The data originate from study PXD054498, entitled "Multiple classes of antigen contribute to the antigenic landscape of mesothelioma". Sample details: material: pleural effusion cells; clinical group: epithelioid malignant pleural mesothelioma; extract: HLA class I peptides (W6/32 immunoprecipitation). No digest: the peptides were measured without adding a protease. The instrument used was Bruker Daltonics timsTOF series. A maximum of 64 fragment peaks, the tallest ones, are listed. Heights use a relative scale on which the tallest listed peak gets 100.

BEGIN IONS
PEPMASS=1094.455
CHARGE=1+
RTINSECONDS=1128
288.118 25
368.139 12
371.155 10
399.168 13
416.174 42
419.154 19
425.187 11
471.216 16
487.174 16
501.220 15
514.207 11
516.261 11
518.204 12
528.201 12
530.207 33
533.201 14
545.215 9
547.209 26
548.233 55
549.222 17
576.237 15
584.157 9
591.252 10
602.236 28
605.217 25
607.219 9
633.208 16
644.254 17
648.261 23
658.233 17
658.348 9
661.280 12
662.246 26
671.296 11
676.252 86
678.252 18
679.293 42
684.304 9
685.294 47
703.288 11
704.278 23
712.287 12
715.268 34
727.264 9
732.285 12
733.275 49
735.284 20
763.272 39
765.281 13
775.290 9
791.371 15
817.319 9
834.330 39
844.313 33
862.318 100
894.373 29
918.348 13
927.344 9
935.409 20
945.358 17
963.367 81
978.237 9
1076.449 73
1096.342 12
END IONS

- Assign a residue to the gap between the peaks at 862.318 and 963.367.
  The residue matching the gap of 101.049 is threonine (T), residue mass 101.048.

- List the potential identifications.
  AESGAMEGETL (99%)

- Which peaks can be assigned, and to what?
  679.293 (y6); 894.373 (y9); 288.118 (b3); 416.174 (b5); 547.209 (b6); 676.252 (b7); 733.275 (b8); 862.318 (b9); 963.367 (b10); 661.280 (y6-H2O); 658.233 (b7-H2O); 715.268 (b8-H2O); 844.313 (b9-H2O); 945.358 (b10-H2O); 648.261 (a7); 834.330 (a9); 1076.449 (parent-H2O)

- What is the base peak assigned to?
  The peak at m/z 862.318 is assigned to b9, which represents the first 9 residues (AESGAMEGE), charge 1+.

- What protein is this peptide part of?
  Scavenger receptor class B member 1 (SCARB1, Q8WTV0), residues 417 to 427.

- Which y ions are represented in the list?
  y6 and y9.

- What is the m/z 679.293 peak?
  m/z 679.293 = y6; the last 6 residues (MEGETL), charge 1+.